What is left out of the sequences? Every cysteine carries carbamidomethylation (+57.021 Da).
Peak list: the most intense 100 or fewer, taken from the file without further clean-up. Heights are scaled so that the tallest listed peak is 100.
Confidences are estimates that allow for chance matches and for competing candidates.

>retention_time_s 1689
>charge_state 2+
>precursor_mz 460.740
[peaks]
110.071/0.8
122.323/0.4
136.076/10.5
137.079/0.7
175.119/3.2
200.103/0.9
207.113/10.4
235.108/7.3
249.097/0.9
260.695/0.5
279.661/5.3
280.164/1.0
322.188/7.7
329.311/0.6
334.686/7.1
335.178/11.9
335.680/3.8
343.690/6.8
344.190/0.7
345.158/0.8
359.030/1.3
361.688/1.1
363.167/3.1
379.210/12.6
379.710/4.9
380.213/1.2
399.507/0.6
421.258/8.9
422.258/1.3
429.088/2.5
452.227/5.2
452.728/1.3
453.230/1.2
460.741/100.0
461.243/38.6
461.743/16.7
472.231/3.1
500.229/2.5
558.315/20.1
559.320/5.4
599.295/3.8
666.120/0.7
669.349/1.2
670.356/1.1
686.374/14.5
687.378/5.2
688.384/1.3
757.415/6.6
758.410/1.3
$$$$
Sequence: YAQHVFR (confidence 99%)
Modified residues: none
Calculated mass: 919.4664 Da
Source protein: Recoverin (RCVRN, P35243)
Position in protein: 65-71
Protein's organism: Homo sapiens
Order taken from the database: none
Marked peaks: 175.12: y1; 322.19: y2; 421.26: y3; 558.32: y4; 279.66: y4++; 686.37: y5; 343.69: y5++; 757.42: y6; 379.21: y6++; 235.11: b2; 363.17: b3; 500.23: b4; 599.30: b5; 669.35: y5-NH3; 335.18: y5-NH3++; 345.16: b3-H2O; 207.11: a2; 472.23: a4; 452.23: precursor-NH3++; 460.74: precursor++; 200.10: internal AQ; 110.07: Imm-H; 136.08: Imm-Y; 137.08: Imm-Y isotope; 280.16: y4++ isotope; 335.68: y5-NH3++ isotope; 344.19: y5++ isotope; 379.71: y6++ isotope; 380.21: y6++ 2nd isotope; 422.26: y3 isotope; 452.73: precursor-NH3++ isotope; 453.23: precursor-NH3++ 2nd isotope; 461.24: precursor++ isotope; 461.74: precursor++ 2nd isotope; 559.32: y4 isotope; 687.38: y5 isotope; 688.38: y5 2nd isotope

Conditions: Sample from Homo sapiens. Note that fragmentation was by HCD.